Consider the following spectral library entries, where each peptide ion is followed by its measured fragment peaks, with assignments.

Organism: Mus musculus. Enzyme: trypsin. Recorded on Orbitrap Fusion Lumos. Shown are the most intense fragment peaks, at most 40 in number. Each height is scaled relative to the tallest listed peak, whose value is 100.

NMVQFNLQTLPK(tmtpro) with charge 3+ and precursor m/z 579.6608
(120.081, 11) = imm F
(136.075, 7)
(170.092, 11)
(175.119, 3)
(212.103, 6)
(218.095, 12) = a2
(228.134, 6) = internal-VQ
(230.170, 10)
(246.090, 13) = b2
(262.119, 4) = internal-FN
(305.214, 8) = intact tag
(373.150, 4)
(375.202, 3) = internal-VQF
(376.251, 4)
(388.288, 6)
(390.177, 5) = internal-QFN
(418.298, 4)
(433.273, 7)
(449.192, 6)
(451.320, 35) = y1
(473.218, 4) = b4
(546.359, 13)
(548.372, 100) = y2
(561.367, 4)
(562.352, 10)
(603.360, 4)
(612.255, 14)
(620.286, 4) = b5
(622.388, 3)
(649.366, 12)
(689.310, 13)
(693.426, 3)
(711.323, 8)
(718.386, 6)
(734.328, 4) = b6
(777.424, 4)
(832.429, 15)
(847.412, 4) = b7
(858.392, 5)
(860.460, 8)
Posterior probability: 99%